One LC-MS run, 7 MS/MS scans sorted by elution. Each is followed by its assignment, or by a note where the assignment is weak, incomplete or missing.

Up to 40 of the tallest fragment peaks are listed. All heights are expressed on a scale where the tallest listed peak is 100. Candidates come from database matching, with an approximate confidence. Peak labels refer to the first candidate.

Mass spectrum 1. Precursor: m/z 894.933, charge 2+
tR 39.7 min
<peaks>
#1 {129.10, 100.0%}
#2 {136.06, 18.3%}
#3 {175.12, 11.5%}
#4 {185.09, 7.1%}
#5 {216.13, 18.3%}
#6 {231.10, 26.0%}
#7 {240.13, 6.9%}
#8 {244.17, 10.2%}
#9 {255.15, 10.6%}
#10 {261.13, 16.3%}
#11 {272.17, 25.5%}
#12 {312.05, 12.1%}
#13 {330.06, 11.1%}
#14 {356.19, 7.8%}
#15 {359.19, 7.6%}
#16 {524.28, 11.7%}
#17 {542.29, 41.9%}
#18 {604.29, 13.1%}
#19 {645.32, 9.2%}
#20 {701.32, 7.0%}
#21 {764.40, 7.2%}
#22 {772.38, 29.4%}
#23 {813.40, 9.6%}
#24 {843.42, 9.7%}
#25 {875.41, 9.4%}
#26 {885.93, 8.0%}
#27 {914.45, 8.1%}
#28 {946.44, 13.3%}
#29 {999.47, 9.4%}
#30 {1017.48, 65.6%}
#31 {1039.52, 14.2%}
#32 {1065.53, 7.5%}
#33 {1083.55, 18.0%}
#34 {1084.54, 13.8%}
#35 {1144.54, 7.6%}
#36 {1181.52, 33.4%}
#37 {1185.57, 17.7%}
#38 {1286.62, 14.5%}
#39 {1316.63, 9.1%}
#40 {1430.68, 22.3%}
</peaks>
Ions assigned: 231.10 y2; 359.19 y3; 604.29 y6; 772.38 y8; 843.42 y9; 914.45 y10; 1144.54 y12; 1316.63 y14; 645.32 b7; 875.41 b9; 946.44 b10; 1017.48 b11; 1185.57 b13; 1286.62 b14; 1430.68 b16; 999.47 b11-H2O; 885.93 p-H2O++; 240.13 internal AAP; 542.29 internal PATGSK
Candidates, best first:
- KGEGTTATEAAPATGSKPD [99%]
Intensity explained: 47%; Measured neutral mass: 1787.851 Da; Stretches of unproven order: K1-T5, T6-A7, T8-E9, P12-A13, G15-S16, P18-D19

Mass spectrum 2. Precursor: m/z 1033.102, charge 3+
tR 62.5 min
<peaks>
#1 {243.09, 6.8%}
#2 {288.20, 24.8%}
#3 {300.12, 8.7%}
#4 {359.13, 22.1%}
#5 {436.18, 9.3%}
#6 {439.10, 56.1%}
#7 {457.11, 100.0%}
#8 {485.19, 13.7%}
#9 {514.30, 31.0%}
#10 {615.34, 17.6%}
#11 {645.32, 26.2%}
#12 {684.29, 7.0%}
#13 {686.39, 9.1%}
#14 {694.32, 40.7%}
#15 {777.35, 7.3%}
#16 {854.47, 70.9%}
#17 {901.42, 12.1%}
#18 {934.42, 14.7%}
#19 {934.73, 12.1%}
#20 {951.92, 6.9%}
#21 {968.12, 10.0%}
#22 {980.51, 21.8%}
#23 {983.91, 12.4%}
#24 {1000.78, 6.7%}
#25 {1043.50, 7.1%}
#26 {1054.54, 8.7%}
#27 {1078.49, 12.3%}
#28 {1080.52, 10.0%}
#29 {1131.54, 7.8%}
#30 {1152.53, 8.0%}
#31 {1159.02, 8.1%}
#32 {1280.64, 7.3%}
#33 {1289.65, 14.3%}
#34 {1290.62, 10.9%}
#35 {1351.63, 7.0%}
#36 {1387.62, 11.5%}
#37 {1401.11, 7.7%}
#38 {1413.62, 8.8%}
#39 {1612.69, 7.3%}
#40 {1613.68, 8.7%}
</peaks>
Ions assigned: 288.20 y2; 514.30 y4; 615.34 y5; 686.39 y6; 854.47 y8; 1078.49 y10; 1387.62 y13; 694.32 y13++; 684.29 b7; 980.51 y10-H3PO4; 1289.65 y13-H3PO4; 645.32 y13-H3PO4++; 777.35 y15-H3PO4++; 1612.69 b16-H3PO4; 300.12 internal PSD; 485.19 internal PSDNA; 1613.68 b16-H3PO4 M+1
Candidates, best first:
- AQPSDNAPAKGNKS(ph)PS(ph)PPDGS(ph)PAATPEIR [75%]
Measured neutral mass: 3096.284 Da

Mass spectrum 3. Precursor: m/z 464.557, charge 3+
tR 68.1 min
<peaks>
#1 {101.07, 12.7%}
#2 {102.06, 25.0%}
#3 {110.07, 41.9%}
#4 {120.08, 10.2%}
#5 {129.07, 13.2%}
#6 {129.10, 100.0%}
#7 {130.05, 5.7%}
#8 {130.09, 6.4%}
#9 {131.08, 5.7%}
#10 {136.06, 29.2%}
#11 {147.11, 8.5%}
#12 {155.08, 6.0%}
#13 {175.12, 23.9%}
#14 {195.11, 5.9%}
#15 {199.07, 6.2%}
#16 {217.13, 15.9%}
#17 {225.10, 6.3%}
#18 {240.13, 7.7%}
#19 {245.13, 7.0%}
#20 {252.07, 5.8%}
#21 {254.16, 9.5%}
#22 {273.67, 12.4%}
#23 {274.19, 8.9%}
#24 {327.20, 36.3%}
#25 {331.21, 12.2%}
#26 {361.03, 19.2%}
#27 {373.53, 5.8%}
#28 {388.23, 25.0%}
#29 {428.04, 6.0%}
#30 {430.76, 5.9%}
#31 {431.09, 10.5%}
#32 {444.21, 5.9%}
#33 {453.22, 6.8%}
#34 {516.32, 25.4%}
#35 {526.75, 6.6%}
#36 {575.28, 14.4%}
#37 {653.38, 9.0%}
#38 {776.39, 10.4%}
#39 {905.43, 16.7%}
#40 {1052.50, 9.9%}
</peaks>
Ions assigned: 175.12 y1; 274.19 y2; 331.21 y3; 273.67 y5++; 776.39 y7; 905.43 y8; 453.22 y8++; 1052.50 y9; 526.75 y9++; 575.28 y10++; 129.07 b2; 444.21 y8-H2O++; 225.10 b3-H2O; 101.07 a2; 102.06 imm. E; 120.08 imm. F
Candidates, best first:
- GANPFEDDSKGVR [99%]
Intensity explained: 33%; Taxon: Macaca mulatta; Measured neutral mass: 1390.649 Da; Stretches of unproven order: G1-A2, S9-K10

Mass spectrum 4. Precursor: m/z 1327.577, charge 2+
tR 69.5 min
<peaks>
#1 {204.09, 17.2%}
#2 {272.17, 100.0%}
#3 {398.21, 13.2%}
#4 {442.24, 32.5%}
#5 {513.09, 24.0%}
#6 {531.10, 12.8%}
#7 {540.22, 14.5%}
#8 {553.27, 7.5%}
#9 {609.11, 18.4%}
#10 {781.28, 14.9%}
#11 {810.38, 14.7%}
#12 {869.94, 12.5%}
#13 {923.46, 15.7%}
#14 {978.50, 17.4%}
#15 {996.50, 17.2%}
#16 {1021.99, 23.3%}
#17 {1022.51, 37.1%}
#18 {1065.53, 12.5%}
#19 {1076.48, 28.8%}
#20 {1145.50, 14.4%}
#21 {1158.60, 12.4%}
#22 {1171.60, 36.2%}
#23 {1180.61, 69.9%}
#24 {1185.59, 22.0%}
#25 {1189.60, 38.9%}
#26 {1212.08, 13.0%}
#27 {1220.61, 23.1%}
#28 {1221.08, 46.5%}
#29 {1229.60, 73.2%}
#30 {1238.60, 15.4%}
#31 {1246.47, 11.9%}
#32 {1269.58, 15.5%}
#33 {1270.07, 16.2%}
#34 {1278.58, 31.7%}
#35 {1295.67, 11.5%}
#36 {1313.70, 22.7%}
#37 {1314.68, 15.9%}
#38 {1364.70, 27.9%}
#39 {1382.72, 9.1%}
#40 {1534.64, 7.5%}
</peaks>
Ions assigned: 272.17 y2; 540.22 y4; 553.27 b5; 810.38 b8; 923.46 b9; 1185.59 b11; 1313.70 b12; 442.24 y4-H3PO4; 781.28 y7-H3PO4; 1076.48 y10-H3PO4; 1534.64 y13-H3PO4; 1295.67 b12-H2O; 1382.72 b13-H3PO4; 1278.58 p-H3PO4++
Candidates, best first:
- AKTDHGAEIVYKS(ph)PVVS(ph)GDTS(ph)PR [85%]
Intensity explained: 34%; Measured neutral mass: 2653.139 Da; Stretches of unproven order: A1-H5, G6-E8, V10-Y11, S13-D19, T20-S21, P22-R23

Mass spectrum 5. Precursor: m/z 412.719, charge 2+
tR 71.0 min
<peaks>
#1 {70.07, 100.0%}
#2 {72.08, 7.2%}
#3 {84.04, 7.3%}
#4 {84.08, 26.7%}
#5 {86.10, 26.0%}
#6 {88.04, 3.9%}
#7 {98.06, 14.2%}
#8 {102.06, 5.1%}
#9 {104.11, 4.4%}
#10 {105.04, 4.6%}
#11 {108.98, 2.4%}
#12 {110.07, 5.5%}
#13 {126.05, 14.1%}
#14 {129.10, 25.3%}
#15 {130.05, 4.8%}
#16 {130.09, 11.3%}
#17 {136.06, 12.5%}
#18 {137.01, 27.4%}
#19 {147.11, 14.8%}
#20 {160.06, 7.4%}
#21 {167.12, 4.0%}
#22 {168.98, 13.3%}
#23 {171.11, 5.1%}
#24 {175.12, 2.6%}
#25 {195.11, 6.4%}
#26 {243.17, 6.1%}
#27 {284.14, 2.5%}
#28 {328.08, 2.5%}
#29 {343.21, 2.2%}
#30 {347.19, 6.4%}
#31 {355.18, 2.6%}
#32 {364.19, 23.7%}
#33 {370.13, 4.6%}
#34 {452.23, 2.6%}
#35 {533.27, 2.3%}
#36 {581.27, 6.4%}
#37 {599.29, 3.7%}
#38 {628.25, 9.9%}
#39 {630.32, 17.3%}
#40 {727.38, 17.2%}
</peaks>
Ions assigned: 147.11 y1; 347.19 y3; 533.27 y4; 630.32 y5; 727.38 y6; 364.19 y6++; 195.11 b2; 129.10 y1-H2O; 130.09 y1-NH3; 167.12 a2; 284.14 internal PW; 355.18 internal PWA; 452.23 internal PPWA; 581.27 internal PPWAE; 70.07 imm. P; 84.04 imm. E-H2O; 84.08 imm. K-NH3; 102.06 imm. E
Candidates, best first:
- PPPWAEK [98%]
Intensity explained: 60%; Measured neutral mass: 823.423 Da; Stretches of unproven order: A5-E6

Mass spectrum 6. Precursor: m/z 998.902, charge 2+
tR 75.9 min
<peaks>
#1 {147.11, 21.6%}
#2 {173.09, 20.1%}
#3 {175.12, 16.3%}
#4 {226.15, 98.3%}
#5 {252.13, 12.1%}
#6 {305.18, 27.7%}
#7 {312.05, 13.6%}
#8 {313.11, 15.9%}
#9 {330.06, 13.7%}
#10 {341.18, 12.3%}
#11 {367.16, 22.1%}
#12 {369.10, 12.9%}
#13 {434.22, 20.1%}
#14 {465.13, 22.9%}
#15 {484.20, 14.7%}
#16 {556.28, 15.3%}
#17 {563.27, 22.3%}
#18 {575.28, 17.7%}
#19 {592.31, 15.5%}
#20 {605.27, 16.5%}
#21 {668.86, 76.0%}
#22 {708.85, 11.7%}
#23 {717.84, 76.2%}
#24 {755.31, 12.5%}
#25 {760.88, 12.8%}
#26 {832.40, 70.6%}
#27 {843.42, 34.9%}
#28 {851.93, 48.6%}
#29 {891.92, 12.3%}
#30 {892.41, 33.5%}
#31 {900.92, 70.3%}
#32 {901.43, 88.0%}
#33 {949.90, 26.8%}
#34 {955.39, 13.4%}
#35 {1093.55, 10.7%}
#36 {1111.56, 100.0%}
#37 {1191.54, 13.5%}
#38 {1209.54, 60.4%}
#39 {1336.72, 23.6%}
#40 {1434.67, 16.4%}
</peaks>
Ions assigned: 147.11 y1; 305.18 y3; 434.22 y4; 563.27 y5; 832.40 y8; 1209.54 y11; 605.27 y11++; 1434.67 y13; 717.84 y13++; 901.43 y9-H3PO4; 1111.56 y11-H3PO4; 1191.54 y11-H2O; 556.28 y11-H3PO4++; 1336.72 y13-H3PO4; 668.86 y13-H3PO4++; 708.85 y13-H2O++; 465.13 b4-H3PO4; 949.90 p-H3PO4++; 173.09 internal TA; 226.15 internal PK; 341.18 internal DPK
Candidates, best first:
- S(ph)LS(ph)DPKPLS(ph)PTAEESAK [95%]
Intensity explained: 68%; Measured neutral mass: 1995.789 Da; Stretches of unproven order: S1-D4, P5-K6, P7-S9, P10-A12, S15-A16

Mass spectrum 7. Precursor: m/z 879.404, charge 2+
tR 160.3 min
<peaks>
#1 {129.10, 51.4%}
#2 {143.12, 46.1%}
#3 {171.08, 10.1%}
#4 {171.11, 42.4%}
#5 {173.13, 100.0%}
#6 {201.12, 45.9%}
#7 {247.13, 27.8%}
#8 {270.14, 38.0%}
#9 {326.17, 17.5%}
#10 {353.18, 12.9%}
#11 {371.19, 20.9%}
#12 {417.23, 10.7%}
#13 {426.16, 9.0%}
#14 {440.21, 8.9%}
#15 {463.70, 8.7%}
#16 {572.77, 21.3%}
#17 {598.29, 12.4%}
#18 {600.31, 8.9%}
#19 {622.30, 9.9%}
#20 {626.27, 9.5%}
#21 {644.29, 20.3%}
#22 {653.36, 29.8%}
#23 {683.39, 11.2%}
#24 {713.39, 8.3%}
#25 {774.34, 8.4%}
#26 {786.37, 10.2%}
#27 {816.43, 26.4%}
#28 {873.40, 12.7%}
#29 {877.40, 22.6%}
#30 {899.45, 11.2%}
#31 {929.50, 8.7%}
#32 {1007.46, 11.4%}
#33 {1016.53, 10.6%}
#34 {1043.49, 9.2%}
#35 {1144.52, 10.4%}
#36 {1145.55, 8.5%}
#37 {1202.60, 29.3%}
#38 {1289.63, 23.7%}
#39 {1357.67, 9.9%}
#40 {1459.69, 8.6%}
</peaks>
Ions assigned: 247.13 y2; 417.23 y4; 653.36 y6; 816.43 y7; 929.50 y8; 1016.53 y9; 1202.60 y11; 1289.63 y12; 201.12 b2; 1459.69 y14-H3PO4; 270.14 b3-H3PO4; 371.19 b4-H3PO4; 644.29 b7-H3PO4; 1007.46 b10-H3PO4; 1144.52 b11-H3PO4; 572.77 b11-H3PO4++; 622.30 b12-H3PO4++; 173.13 a2; 143.12 internal LG-CO; 171.11 internal LG
Candidates, best first:
- SLS(ph)TSGESLYHVLGLD [90%]
- SLST(ph)SGESLYHVLGLD [5%]
Intensity explained: 67%; Measured neutral mass: 1756.793 Da; Stretches of unproven order: S1-L2, S3-T4, G6-E7, H11-V12, L13-G14, L15-D16

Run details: The study's record names Macaca mulatta and Rattus norvegicus. The study develops an antibody-free, single-shot LC-MS/MS method to profile phosphorylation across the whole heat-stable tau protein, first in young versus aged rat frontal cortex and then in rhesus macaque prefrontal cortex. Macaques of different ages, young (<18 years) and aged (>18 years), including an aged animal with known low tau phosphorylation, were analysed. Each sample was run as total lysate and after TiO2 phosphopeptide enrichment, using either DTT or TCEP reduction. Experimental condition: material: dorsolateral prefrontal cortex; time: 25.3 years of age; age group: aged; extract: heat-stable fraction, TiO2 phosphopeptide enrichment. Digest: trypsin. What were the spectra measured on? Q Exactive.